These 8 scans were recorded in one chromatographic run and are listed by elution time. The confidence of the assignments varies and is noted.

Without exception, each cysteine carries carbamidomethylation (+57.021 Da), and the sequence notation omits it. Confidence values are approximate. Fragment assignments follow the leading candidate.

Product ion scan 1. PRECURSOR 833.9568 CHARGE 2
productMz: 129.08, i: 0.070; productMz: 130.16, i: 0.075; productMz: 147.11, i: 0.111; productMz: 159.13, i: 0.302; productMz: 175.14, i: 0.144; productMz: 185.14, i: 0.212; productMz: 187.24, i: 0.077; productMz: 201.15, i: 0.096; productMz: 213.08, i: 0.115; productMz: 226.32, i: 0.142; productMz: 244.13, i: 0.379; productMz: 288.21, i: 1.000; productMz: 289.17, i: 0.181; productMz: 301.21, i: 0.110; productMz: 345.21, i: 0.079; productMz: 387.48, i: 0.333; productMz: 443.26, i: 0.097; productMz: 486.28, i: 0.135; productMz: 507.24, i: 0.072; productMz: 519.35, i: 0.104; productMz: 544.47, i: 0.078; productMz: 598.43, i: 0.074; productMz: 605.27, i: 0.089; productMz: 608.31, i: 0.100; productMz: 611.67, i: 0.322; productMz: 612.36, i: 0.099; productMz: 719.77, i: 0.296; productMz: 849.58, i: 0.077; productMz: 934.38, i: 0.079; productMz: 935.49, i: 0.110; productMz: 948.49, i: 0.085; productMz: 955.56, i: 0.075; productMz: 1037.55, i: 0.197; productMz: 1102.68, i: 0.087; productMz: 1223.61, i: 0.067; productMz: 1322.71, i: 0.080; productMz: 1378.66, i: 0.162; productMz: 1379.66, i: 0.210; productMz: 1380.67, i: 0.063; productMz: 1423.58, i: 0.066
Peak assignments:
m/z 147.11: y1 +K
m/z 244.13: y2 +P
m/z 345.21: y3 +T
m/z 187.24: b2 +AD
m/z 1037.55: b9
m/z 519.35: b9(2+)
m/z 1223.61: b10 +W
m/z 1322.71: b11 +V
m/z 1423.58: b12 +T
m/z 129.08: y1-H2O
m/z 130.16: y1-NH3
m/z 226.32: y2-H2O
m/z 612.36: y5-H2O or b10(2+)
Top candidate: ADLLRPWANWVTPK
Confidence in the match: probable, 90%
Formula: C79H119N21O19 | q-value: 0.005

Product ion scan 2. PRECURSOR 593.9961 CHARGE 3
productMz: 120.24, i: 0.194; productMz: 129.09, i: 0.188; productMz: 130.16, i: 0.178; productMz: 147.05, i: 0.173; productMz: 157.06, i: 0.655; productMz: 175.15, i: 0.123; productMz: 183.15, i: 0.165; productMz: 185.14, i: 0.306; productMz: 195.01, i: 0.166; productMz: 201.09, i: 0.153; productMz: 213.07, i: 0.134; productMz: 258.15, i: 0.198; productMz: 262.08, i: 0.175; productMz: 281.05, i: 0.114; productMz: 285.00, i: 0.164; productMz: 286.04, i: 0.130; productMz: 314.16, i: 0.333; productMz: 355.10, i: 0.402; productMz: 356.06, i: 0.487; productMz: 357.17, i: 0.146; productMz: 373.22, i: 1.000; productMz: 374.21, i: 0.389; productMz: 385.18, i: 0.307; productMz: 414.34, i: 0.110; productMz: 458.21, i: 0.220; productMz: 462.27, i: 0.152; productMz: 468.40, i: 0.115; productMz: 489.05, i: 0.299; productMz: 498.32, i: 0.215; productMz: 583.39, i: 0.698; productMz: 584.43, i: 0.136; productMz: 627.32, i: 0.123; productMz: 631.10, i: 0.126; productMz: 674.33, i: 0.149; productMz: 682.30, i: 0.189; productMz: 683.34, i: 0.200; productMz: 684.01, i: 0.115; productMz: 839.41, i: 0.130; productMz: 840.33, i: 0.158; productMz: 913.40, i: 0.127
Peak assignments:
m/z 147.05: y1 +K
m/z 373.22: y3 +PE
m/z 583.39: y5 +PL
m/z 682.30: y6 +V
m/z 185.14: b2 +AI
m/z 314.16: b3 +E
m/z 385.18: b4 +A
m/z 498.32: b5 +L
m/z 129.09: y1-H2O
m/z 258.15: y2-H2O
m/z 157.06: a2
m/z 584.43: y5 13C
Top candidate: AIEALLEQTEVPLPEK
Confidence in the match: secure, 99%
Formula: C80H134N18O27 | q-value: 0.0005

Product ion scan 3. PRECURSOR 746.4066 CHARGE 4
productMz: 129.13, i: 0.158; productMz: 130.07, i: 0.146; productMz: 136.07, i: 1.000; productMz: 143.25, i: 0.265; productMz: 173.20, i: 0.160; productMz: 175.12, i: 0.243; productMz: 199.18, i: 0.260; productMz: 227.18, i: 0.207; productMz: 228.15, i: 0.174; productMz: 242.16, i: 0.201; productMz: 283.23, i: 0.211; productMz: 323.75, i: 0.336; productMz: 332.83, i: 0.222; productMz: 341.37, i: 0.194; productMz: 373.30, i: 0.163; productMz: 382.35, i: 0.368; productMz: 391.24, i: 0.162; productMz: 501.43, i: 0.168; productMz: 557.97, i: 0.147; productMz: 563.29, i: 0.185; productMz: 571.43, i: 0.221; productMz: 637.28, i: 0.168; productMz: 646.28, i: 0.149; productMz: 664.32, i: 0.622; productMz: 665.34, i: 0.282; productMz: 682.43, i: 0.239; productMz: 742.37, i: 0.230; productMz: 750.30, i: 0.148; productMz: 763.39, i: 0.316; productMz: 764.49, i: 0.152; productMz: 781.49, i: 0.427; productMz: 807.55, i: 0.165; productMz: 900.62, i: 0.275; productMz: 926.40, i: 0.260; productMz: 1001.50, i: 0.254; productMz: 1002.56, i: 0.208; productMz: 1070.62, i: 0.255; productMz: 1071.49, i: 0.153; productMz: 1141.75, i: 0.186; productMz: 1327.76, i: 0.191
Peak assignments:
m/z 900.62: y8
m/z 1141.75: y11 +AGL
m/z 682.43: b7
m/z 781.49: b8 +V
m/z 1001.50: b10 +YG
m/z 501.43: b10(2+)
m/z 557.97: b11(2+) +L
m/z 129.13: y1-H2O
m/z 242.16: y2-H2O
m/z 563.29: b6-H2O
m/z 382.35: b8-H2O(2+)
m/z 391.24: b4-H2O or b8(2+)
m/z 571.43: y11(2+) or y17(3+)
m/z 664.32: b7-H2O or y13(2+)
m/z 763.39: b8-H2O or b16-H2O(2+)
m/z 1070.62: y10 or b23(2+)
m/z 136.07: imm Y
Top candidate: HASLATTVYGLGTVDGINAAGLGVHALYLK
Confidence in the match: probable, 90%
Formula: C135H216N36O40 | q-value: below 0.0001

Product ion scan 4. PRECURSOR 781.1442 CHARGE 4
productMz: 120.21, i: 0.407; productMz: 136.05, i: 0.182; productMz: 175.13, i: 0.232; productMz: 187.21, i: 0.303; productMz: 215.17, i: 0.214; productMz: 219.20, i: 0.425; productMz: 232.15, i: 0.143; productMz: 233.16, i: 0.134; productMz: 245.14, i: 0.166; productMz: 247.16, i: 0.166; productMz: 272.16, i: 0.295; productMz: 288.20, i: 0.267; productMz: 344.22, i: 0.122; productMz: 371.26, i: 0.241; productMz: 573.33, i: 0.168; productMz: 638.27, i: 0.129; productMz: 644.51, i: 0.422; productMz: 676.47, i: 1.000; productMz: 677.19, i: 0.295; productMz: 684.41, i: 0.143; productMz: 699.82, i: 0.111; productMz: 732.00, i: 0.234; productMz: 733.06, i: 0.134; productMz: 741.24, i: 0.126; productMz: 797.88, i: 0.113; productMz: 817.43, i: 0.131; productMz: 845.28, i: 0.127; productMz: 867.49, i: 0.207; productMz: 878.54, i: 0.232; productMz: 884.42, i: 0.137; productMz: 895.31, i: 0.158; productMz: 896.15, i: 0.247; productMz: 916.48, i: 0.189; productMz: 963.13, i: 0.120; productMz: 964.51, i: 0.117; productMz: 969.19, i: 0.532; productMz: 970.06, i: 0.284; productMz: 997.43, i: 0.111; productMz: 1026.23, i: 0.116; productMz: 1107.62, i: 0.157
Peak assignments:
m/z 175.13: y1 +R
m/z 272.16: y2 +P
m/z 371.26: y3 +V
m/z 684.41: y6 +TLV
m/z 878.54: y8 +GH
m/z 1107.62: y10 +TQ
m/z 797.88: y14(2+)
m/z 247.16: b2 +FV
m/z 884.42: b7
m/z 997.43: b8 +I
m/z 732.00: y13-H2O(2+)
m/z 969.19: y17-H2O(2+)
m/z 219.20: a2
m/z 676.47: y12(2+) or y18(3+)
m/z 120.21: imm F
m/z 136.05: imm Y
Top candidate: FVYEDDDIVAFLTIEPM[Oxidation]TQGHTLVVPR
Confidence in the match: probable, 90%
Formula: C142H217N33O44S | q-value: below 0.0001

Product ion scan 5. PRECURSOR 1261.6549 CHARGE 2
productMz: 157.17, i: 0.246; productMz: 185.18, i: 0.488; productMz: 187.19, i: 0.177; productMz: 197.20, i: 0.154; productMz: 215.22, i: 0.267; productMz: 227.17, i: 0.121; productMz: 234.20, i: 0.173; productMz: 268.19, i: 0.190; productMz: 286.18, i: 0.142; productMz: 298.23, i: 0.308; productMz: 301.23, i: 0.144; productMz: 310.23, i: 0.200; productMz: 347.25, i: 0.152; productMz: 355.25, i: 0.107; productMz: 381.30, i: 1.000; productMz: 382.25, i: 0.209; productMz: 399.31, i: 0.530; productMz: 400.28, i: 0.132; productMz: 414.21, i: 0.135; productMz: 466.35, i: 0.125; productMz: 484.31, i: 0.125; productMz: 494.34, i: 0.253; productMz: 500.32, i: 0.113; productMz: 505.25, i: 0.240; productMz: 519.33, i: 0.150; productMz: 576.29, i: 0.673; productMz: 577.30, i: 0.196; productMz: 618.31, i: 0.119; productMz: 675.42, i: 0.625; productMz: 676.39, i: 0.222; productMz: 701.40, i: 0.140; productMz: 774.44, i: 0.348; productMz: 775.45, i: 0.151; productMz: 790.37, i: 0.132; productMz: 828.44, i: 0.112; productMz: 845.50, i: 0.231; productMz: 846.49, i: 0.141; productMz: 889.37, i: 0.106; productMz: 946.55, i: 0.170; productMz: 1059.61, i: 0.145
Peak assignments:
m/z 234.20: y2 +SK
m/z 347.25: y3 +L
m/z 519.33: y5 +GD
m/z 576.29: y6 +G
m/z 675.42: y7 +V
m/z 774.44: y8 +V
m/z 845.50: y9 +A
m/z 946.55: y10 +T
m/z 1059.61: y11 +L
m/z 185.18: b2 +AL
m/z 298.23: b3 +L
m/z 399.31: b4 +T
m/z 828.44: y9-NH3
m/z 381.30: b4-H2O
m/z 494.34: b5-H2O
m/z 157.17: a2
m/z 484.31: a5
m/z 382.25: b4-H2O 13C
m/z 400.28: b4 13C
m/z 577.30: y6 13C
m/z 676.39: y7 13C
m/z 775.45: y8 13C
m/z 846.49: y9 13C
Top candidate: ALLTIGDQFPEYDLTAVVGGDLSK
Confidence in the match: secure, 99%
Formula: C114H180N26O38 | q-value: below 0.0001

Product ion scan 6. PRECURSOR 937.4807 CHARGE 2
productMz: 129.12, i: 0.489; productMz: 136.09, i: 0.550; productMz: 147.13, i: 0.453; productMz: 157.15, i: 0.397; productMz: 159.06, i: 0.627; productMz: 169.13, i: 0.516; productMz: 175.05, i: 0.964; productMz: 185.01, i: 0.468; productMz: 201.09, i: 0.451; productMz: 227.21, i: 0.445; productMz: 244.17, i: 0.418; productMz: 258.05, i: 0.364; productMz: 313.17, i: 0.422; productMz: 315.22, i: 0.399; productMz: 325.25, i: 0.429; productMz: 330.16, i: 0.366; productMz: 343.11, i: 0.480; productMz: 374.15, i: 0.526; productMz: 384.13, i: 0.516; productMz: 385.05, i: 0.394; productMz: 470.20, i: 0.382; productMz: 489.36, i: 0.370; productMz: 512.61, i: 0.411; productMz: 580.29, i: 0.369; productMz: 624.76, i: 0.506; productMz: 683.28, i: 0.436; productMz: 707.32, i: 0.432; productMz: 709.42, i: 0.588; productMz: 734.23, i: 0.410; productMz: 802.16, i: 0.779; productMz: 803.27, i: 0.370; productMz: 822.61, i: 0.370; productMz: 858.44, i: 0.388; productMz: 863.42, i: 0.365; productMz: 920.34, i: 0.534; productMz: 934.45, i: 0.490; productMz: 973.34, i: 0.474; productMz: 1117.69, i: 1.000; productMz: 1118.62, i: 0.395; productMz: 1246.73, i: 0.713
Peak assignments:
m/z 147.13: y1 +K
m/z 1117.69: y11
m/z 129.12: y1-H2O
m/z 313.17: y3-H2O
m/z 384.13: b4-H2O
m/z 1118.62: y11 13C
Top candidate: DGNDIELPVFGSVAEAIK
Confidence in the match: uncertain, 50%
Alternative assignments: RVTDRESLAEAIEAASR, outside chance, 5%
The evidence is split between these peptides.

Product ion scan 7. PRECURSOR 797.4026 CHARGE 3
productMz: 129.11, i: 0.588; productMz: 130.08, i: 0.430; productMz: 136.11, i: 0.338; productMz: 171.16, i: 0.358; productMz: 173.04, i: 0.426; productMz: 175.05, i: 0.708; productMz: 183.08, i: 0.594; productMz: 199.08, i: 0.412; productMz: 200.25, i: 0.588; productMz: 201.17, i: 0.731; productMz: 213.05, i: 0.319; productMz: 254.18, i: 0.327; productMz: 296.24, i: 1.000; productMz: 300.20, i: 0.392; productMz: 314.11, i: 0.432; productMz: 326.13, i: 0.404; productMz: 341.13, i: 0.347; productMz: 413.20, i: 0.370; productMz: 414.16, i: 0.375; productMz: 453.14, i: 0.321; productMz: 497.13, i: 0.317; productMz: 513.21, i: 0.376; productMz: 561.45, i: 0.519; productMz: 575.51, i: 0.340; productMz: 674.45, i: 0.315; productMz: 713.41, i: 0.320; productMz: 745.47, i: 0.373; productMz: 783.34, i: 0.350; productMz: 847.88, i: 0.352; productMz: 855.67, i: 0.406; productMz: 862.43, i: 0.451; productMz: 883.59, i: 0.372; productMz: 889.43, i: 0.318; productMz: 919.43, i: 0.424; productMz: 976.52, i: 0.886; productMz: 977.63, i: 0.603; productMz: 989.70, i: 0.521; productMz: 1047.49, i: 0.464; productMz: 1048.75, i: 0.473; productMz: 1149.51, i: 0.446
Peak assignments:
m/z 862.43: y9
m/z 1149.51: y12 +SAE
m/z 575.51: y12(2+)
m/z 783.34: y16(2+)
m/z 847.88: y17(2+) +E
m/z 883.59: y18(2+) +A
m/z 989.70: y20(2+) +LV
m/z 201.17: b2 +IS
m/z 314.11: b3 +L
m/z 413.20: b4 +V
m/z 129.11: y1-H2O
m/z 173.04: a2
Top candidate: ISLVLVAEESAESAESAGDKGAEK
Confidence in the match: probable, 90%
Formula: C100H168N26O41 | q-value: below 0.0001

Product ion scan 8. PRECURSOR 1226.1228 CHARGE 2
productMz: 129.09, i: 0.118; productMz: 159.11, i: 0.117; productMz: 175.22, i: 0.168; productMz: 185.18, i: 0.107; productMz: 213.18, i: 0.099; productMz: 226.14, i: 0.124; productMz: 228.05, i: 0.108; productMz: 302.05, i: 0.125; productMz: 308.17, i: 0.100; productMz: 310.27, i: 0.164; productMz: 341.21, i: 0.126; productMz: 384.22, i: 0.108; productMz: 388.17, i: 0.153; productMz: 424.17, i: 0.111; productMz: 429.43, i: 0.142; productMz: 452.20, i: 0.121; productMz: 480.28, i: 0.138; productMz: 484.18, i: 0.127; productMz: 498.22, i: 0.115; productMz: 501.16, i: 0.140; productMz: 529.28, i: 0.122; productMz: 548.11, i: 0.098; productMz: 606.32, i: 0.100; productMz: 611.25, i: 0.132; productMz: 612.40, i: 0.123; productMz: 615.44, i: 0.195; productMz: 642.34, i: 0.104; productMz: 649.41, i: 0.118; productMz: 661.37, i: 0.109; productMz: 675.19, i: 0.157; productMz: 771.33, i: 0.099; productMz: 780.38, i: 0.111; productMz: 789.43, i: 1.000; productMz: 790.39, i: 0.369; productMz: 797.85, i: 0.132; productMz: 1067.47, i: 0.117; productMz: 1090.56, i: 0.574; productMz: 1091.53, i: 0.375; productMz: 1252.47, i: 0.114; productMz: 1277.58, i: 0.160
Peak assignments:
m/z 310.27: y2 +YK
m/z 480.28: y4 +GL
m/z 789.43: y7 +PPD
m/z 1090.56: y10 +PGF
m/z 213.18: b2 +VL
m/z 501.16: b6
m/z 129.09: y1-H2O
m/z 771.33: y7-H2O
m/z 185.18: a2
m/z 159.11: imm W
m/z 790.39: y7 13C
m/z 1091.53: y10 13C
Top candidate: VLGSSGVWELFWPGFPPDGLYK
Confidence in the match: probable, 90%
Formula: C121H167N25O30 | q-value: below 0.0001

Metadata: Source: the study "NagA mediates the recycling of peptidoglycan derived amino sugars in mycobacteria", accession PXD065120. The sample originates from Mycolicibacterium smegmatis. Recorded for this sample: material: whole cells; medium: Middlebrook 7H9; time: mid-exponential phase (OD600 0.8); genotype: nagA deletion mutant. Digest: trypsin. Instrument: Orbitrap Fusion. The fragment scans are low resolution (about ±0.5 m/z).